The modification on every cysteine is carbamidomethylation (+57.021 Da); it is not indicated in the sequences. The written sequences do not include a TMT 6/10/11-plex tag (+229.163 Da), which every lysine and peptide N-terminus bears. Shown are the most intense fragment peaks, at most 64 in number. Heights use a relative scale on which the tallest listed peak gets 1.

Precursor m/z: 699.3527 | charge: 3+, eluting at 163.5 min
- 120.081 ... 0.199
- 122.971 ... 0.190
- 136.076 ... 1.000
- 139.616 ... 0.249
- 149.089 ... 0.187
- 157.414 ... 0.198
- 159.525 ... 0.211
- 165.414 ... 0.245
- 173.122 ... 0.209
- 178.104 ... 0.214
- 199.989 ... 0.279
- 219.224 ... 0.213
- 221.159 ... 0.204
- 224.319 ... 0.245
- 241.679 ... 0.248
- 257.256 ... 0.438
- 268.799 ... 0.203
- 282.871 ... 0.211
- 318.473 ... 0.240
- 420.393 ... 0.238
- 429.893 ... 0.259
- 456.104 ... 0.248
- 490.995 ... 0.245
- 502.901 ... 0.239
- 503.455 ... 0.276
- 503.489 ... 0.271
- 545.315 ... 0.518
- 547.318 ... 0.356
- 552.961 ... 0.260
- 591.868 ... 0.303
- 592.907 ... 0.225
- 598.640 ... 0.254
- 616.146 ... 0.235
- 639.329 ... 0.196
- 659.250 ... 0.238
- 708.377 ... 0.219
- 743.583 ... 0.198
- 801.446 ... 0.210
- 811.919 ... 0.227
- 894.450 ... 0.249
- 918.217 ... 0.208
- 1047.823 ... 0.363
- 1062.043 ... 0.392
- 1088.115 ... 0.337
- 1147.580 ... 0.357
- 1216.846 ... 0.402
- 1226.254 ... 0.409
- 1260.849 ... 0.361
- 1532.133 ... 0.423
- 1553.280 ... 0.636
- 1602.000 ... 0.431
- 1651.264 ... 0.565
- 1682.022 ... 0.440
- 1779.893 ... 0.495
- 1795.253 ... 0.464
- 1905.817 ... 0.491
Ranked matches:
#1 LSDYEGEYSYLGTTLR 0.90
Modifications: only the fixed ones | Elemental formula: C91[13C]4H143N20[15N]O32 | Precursor mass error: +2.4 ppm | Backbone bonds with an ion: 4 of 15 | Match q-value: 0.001 | From protein: ATPase AAA-type core domain-containing protein (MGAL_10B040642, A0A8B6F3V5) | Position in protein: 526-541 | Species: Mytilus galloprovincialis
Labelled peaks: 547.318: y5, 545.315: b3 +LSD, 708.377: b4 +Y, 894.450: b6 +EG, 136.076: immonium Y

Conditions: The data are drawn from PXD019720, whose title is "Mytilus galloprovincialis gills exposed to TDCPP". The sample analysed here came from Mytilus galloprovincialis. The sample: run type: fraction series; material: gills; mixed conditions: control, solvent control (acetone) and TDCPP 10 µg/L at 7 and 28 days; extract: high pH reversed-phase peptide fraction; fraction: fraction 3. Enzyme: trypsin. Instrument of acquisition: LTQ Orbitrap Elite.